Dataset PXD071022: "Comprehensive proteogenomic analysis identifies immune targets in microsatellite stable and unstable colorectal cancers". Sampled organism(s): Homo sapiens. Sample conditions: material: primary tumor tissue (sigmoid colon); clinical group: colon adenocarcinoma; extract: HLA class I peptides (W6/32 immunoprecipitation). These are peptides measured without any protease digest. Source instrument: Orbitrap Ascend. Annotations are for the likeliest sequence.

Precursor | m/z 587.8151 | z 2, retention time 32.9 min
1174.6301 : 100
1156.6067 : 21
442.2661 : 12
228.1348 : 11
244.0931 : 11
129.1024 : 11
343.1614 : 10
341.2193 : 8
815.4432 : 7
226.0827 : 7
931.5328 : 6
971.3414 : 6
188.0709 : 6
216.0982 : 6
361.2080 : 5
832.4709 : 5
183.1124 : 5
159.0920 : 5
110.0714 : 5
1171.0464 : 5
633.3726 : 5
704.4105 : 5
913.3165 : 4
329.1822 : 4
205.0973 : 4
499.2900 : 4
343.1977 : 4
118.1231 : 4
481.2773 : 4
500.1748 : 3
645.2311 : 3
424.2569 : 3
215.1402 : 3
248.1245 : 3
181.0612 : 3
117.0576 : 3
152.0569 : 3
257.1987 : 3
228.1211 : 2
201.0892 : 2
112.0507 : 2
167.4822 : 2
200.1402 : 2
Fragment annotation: 205.0973 = y1 +W | 633.3726 = y5 | 704.4105 = y6 +A | 832.4709 = y7 +Q | 931.5328 = y8 +V | 244.0931 = b2 +NE | 343.1614 = b3 +V | 815.4432 = y7-17 | 226.0827 = b2-18 | 216.0982 = a2 | 1174.6301 = precursor | 159.0920 = immonium W
Candidate: NEVQAAKKTW (almost certain, 99%)
Mods: none
Elemental formula: C52H83N15O16
Theoretical neutral mass: 1173.6142 Da
Precursor mass error: +1.2 ppm
Share of listed intensity explained: 52%
Cleavages seen: 5 of 9
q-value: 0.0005
Source protein: Rab GTPase-activating protein 1 (RABGAP1, Q9Y3P9)
Protein positions: 1040-1049
Precursor neutral mass: 1173.616 Da
Stretches of unproven order: N1-E2, A6-T9